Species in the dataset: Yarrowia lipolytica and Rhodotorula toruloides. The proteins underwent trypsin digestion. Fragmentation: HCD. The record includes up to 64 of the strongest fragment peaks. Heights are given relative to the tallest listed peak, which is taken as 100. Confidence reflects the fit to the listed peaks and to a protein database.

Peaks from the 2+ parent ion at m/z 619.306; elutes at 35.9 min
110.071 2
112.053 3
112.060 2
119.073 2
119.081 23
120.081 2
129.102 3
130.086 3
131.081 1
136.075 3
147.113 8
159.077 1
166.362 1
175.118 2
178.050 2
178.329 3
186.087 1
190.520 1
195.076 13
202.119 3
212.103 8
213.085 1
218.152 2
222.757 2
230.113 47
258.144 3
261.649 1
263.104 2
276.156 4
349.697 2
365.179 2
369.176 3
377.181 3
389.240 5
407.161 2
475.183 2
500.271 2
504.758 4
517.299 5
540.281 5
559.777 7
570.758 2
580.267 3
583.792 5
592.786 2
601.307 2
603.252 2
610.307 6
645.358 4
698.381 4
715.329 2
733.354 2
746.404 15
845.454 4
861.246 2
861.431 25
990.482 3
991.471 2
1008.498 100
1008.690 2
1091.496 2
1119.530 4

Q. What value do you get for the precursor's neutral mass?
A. 1236.597 Da. Working: subtract the proton mass 1.00728 from the m/z, then multiply by 2.

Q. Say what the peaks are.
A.
- y_1, 147.113
- y_2, 276.156
- y_3, 389.240
- y_4, 517.299
- y_5, 645.358
- y_6, 746.404
- y_7, 861.431
- y_8, 1008.498
- y_8^2, 504.758
- b_2, 230.113
- b_3, 377.181
- b_9, 1091.496
- y_1-H2O, 129.102
- y_1-NH3, 130.086
- y_2-H2O, 258.144
- y_4-NH3, 500.271
- y_8-H2O, 990.482
- y_8-NH3, 991.471
- y_9-NH3, 1119.530
- y_9-H2O^2, 559.777
- b_2-H2O, 212.103
- b_2-NH3, 213.085
- b_4-NH3, 475.183
- a_2, 202.119
- precursor-H2O^2, 610.307
- FD internal, 263.104
- imm(F), 120.081

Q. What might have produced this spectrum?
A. TQFDTQQLQ[+0.9840]K (prob. 99%)

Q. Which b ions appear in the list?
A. b2, b3 and b9.